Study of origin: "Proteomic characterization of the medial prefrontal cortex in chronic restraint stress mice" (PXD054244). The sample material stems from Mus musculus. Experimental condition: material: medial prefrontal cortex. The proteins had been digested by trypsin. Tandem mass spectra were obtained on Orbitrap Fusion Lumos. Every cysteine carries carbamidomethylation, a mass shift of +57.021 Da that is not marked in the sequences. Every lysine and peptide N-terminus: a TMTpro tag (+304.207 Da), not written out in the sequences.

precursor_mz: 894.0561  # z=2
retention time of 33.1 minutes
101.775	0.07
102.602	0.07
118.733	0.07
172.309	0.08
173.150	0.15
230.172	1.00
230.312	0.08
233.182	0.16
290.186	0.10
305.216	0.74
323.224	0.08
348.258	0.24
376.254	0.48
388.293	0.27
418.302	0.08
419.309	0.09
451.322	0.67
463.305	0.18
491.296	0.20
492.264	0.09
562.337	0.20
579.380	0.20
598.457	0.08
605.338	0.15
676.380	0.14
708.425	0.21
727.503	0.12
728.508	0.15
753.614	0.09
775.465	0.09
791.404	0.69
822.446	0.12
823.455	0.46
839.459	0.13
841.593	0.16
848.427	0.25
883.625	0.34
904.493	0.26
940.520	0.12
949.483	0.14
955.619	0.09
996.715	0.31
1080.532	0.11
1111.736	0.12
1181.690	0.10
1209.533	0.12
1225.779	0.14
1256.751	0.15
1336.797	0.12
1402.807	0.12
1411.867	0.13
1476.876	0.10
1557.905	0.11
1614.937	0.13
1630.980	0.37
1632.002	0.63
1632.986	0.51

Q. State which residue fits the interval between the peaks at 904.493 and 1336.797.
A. The gap is 432.304, which matches lysine (K) with a TMTpro tag, residue mass 432.302.

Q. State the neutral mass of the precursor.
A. 1786.098 Da = 2 × (m/z − 1.00728).

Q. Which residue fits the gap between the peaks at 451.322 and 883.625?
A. Gap: 432.303 | Match: lysine (K) with a TMTpro tag | Residue mass: 432.302

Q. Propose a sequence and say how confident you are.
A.
#1 AWNDIKK - near certain, 99%

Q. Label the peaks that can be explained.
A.
305.216,whole tag
348.258,a1
376.254,b1
451.322,y1
562.337,b2
676.380,b3
775.465,int(NDIK)
791.404,b4
883.625,y2
904.493,b5
996.715,y3
1111.736,y4
1225.779,y5
1336.797,b6
1411.867,y6
Looks chimeric with: WNQDTMEQK (2+), giving y2 579.380, b2 605.338, y3 708.425, b4 848.427, y5 940.520, b5 949.483